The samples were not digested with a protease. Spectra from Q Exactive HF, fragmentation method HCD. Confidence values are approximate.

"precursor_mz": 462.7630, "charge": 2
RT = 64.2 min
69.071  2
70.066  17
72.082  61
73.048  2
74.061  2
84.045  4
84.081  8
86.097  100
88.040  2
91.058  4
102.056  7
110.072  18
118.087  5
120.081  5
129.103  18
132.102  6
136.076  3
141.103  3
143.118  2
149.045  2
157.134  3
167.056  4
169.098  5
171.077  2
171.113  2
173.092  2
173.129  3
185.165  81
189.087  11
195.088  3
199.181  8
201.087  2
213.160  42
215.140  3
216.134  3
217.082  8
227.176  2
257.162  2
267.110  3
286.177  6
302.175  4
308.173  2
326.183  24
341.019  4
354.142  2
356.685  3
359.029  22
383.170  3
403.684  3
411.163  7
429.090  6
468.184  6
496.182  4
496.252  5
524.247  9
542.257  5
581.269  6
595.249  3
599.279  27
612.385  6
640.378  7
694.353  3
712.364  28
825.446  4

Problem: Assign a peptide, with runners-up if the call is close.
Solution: VLIGSEHGL, probability 99%

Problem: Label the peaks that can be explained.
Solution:
y1: 132.102
y3: 326.183
y5: 542.257
y6: 599.279
y7: 712.364
y7++: 356.685
y8: 825.446
b2: 213.160
y2-H2O: 171.113
y3-H2O: 308.173
y5-H2O: 524.247
y6-H2O: 581.269
y7-H2O: 694.353
a2: 185.165
SE-CO internal: 189.087
HG internal: 195.088
LI-CO internal: 199.181
SE internal: 217.082
LI internal: 227.176
EH internal: 267.110
SEH internal: 354.142
GSEH internal: 411.163
imm V: 72.082
imm E-H2O: 84.045
imm L/I: 86.097
imm E: 102.056
imm H: 110.072

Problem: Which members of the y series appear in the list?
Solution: y1, y3, y5, y6, y7 and y8.

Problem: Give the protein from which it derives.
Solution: Elongator complex protein 1 (ELP1, O95163), residues 33 to 41.